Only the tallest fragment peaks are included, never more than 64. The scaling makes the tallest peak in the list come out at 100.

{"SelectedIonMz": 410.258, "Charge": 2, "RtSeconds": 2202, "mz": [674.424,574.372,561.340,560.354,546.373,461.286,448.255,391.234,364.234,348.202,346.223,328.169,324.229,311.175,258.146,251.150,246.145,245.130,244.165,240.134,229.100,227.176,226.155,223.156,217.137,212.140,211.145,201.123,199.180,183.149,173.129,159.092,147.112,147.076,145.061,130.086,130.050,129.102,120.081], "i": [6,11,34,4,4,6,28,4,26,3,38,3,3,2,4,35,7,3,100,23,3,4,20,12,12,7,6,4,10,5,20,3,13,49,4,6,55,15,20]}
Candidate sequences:
- HLLPLVQ	95%
PTMs: none | Elemental formula: C39H66N10O9 | Calculated monoisotopic mass: 818.5014 Da | Intensity explained: 40% | Order not fixed by the main ion series: H1-L2
Ion assignments: 130.050 is y1-NH3+, 147.076 is y1+, 223.156 is a2+, 246.145 is y2+, 251.150 is b2+, 324.229 is internal LLP, 346.223 is b3-H2O+, 364.234 is b3+, 461.286 is b4+, 546.373 is a5+, 574.372 is b5+

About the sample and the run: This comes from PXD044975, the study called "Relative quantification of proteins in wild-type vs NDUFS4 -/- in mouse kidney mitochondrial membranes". The sample analysed here came from Mus musculus. The study examines how loss of complex I subunit NDUFS4, in a mouse model of Leigh syndrome, affects complex I structure, assembly and function. This dataset gives label-free relative quantification of proteins in kidney mitochondrial membranes from wild-type and ndufs4 knockout littermates, with repeated injections of one sample per genotype. The sample: material: kidney mitochondrial membranes; genotype: wild type; health: healthy; time: age 4-5 weeks. The proteins underwent trypsin digestion. Measured on Q Exactive HF (HCD).